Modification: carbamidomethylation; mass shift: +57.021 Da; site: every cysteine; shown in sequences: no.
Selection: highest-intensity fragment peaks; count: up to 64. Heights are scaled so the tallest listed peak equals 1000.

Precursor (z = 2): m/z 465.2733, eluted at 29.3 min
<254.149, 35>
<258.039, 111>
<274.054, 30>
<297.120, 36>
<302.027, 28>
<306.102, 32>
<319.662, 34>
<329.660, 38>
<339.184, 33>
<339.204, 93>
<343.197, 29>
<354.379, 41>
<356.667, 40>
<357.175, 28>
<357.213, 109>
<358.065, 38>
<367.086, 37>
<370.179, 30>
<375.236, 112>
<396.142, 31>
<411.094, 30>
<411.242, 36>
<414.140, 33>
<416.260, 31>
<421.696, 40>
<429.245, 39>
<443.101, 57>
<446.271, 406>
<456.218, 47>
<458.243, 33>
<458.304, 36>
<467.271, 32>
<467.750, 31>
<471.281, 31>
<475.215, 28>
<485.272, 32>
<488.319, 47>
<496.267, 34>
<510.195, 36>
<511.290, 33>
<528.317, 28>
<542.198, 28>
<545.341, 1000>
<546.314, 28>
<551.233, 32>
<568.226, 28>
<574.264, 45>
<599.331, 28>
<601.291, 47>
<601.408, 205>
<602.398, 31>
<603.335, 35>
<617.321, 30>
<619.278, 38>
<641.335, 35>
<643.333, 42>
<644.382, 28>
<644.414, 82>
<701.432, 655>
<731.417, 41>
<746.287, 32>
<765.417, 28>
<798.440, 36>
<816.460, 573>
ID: LDGVVASIR (confident, 99%)
Formula: C40H72N12O13; Precursor error: -2.3 ppm; Matched intensity: 58%; Order not fixed by the main ion series: S7-R9
Identified fragments:
- int. VVAS, 357.213
- y3, 375.236
- y4-NH3, 429.245
- y4, 446.271
- y5-NH3, 528.317
- y5, 545.341
- y6, 644.414
- y7, 701.432
- y8, 816.460

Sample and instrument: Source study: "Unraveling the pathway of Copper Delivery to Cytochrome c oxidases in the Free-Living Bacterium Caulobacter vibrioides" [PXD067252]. Source organism: Caulobacter vibrioides NA1000. Washed cell pellets lysed by pressure disruption with 0.01% SDS; FASP with DTT/iodoacetamide and overnight trypsin digestion; nanoElute C18 25 cm nano-LC coupled to timsTOF Pro, DDA-PASEF, Mascot search. Conditions of this sample: strain: NA1000; material: whole cells. Enzyme used for proteolysis: trypsin. The data come from timsTOF Pro.